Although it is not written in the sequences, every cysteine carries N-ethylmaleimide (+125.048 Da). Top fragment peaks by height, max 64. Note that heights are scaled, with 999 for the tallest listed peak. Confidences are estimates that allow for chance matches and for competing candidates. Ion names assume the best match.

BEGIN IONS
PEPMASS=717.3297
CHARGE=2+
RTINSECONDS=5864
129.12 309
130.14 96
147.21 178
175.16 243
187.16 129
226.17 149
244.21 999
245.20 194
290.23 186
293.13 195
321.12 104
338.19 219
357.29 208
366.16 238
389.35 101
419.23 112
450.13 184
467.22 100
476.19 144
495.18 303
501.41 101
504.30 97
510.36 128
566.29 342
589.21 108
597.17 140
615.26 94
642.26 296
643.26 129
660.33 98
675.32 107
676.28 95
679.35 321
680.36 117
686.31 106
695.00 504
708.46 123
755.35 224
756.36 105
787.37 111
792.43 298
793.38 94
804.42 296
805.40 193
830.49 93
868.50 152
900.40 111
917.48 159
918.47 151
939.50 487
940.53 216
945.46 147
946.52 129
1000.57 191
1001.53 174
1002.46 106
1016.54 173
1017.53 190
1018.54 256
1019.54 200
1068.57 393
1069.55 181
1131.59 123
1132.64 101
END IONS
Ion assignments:
y1 175.16
y2 290.23
y3 419.23
y4 566.29
y5 679.35
y6 792.43
y7 939.50
y8 1068.57
b2 366.16
b3 495.18
b4 642.26
b5 755.35
b6 868.50
a2 338.19
a3 467.22
precursor-H2O++ 708.46
b4 iso1 643.26
y5 iso1 680.36
b5 iso1 756.36
y6 iso1 793.38
y7 iso1 940.53
y8 iso1 1069.55
Proposed sequence: CHEFLIFEDR [0.99]
Precursor error: +0.2 ppm; Intensity explained: 40%; Bonds covered: 8 of 9; Protein: Uridine 5'-monophosphate synthase (UMPS, P11172); Species: Homo sapiens; Observed mass: 1432.645 Da

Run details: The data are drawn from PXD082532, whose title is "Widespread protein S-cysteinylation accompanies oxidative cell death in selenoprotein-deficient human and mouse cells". The study's record names Homo sapiens and Mus musculus. The digest was prepared with trypsin. Spectra from Orbitrap Fusion Lumos, fragmentation method HCD. Expect fragment mass errors of up to 0.5 m/z.